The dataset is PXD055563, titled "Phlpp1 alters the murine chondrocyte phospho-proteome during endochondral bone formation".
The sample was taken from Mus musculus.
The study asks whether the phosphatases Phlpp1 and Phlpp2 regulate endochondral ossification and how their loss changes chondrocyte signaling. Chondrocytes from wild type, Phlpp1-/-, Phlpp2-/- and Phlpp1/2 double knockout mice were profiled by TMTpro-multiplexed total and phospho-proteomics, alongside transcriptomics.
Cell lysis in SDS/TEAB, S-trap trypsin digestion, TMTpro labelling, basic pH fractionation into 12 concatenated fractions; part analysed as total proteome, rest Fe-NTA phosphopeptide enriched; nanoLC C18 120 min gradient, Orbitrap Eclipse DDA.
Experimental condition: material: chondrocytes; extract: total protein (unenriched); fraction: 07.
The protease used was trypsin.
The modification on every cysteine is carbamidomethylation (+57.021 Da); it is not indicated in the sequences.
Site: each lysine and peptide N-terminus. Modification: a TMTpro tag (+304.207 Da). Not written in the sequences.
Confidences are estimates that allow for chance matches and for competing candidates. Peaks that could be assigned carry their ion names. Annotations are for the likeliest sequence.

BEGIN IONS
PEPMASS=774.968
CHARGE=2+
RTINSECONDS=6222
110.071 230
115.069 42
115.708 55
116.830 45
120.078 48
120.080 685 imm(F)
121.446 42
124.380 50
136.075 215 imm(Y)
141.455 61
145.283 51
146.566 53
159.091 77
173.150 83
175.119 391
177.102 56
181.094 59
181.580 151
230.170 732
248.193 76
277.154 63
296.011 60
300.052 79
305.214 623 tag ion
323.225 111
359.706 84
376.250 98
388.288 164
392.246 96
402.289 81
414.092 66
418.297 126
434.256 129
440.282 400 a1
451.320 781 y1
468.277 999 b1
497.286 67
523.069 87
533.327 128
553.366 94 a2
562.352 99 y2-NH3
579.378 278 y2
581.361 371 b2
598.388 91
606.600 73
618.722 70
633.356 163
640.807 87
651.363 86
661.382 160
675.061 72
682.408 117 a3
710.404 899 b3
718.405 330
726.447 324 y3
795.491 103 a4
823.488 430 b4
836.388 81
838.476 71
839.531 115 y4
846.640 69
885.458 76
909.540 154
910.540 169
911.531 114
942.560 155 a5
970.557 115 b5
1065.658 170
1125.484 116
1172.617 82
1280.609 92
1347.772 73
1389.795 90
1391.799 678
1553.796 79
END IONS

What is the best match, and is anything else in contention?
YLELFQK
Reliability: firm

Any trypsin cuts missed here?
Missed cleavages: none.